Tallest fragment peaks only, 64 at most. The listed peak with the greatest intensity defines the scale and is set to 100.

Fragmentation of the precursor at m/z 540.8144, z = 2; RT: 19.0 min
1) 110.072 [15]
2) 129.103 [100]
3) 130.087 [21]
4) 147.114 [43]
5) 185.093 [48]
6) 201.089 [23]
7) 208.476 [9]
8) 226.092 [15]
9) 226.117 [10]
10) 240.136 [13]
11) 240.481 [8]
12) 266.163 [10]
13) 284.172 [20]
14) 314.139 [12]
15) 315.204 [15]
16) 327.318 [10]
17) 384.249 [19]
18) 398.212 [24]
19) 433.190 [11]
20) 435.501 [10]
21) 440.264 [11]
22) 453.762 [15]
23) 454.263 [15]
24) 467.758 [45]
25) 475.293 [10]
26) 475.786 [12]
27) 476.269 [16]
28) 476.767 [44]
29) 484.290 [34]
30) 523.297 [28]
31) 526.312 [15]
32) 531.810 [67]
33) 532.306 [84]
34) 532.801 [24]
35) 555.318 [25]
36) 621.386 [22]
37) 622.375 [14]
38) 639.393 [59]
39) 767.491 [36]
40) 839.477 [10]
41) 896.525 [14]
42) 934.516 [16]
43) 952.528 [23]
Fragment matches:
y1-H2O 129.103
precursor-NH3++ 532.306
precursor-H2O++ 531.810
y5 639.393
b2 185.093
b8++ 467.758
y1 147.114
y6 767.491
y8++ 484.290
b5 555.318
y3 398.212
int AE 201.089
y1-NH3 130.087
y2 284.172
y6++ 384.249
b8 934.516
y4 526.312
imm(H) 110.072
y7 896.525
y5-NH3 622.375
b3 314.139
y7-NH3++ 440.264
y2-H2O 266.163
Putative peptide: (ac)-AAEKLKNHK (confident)
Calculated mass: 1079.6087 Da; Intensity explained: 70%; Backbone bonds with an ion: 8 of 8; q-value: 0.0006; Order not shown by the fragments: none

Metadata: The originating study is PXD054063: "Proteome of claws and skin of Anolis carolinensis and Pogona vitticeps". The study covers Anolis carolinensis and Pogona vitticeps. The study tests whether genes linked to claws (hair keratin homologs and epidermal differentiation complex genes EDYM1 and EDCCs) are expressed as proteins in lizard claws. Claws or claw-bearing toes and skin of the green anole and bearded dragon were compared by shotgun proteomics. Digestion: trypsin. The spectra come from Orbitrap Exploris 480, and fragmentation was by HCD.